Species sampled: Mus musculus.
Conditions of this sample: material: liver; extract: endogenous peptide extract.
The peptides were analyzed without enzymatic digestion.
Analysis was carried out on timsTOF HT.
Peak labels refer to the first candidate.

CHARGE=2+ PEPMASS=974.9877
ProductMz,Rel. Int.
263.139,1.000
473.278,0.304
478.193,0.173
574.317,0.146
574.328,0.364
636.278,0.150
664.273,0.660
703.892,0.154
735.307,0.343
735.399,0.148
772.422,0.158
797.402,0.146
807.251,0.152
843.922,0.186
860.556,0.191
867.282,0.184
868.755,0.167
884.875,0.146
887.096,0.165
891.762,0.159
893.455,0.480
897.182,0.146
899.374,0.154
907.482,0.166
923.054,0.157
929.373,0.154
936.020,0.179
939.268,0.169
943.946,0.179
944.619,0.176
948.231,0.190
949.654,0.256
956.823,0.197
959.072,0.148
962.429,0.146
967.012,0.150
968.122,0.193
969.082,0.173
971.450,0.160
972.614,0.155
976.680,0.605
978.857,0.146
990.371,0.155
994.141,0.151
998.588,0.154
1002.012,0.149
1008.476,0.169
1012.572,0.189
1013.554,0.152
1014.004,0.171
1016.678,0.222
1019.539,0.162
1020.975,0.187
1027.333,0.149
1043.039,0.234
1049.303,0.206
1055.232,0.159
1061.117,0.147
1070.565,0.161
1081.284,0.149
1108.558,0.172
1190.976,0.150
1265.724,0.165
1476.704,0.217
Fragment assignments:
263.139	y2
473.278	y4
478.193	b5
574.328	y5
636.278	a6
664.273	b6
735.307	b7
843.922	b16 2+
962.429	b10
1476.704	b14
Sequence: GGEAYWAGGLHLYTPLPF
Conf.: 90%
Could also be: none
Modified residues: none | Elemental formula: C95H129N21O24 | Calculated monoisotopic mass: 1947.9519 Da | Precursor error: +4.6 ppm | Explained intensity: 27% | Bonds covered: 7 of 17 | Taxon: Mus musculus | Neutral mass: 1947.961 Da | Order not fixed by the main ion series: G1-Y5, G8-L10, H11-Y13, P15-L16, P17-F18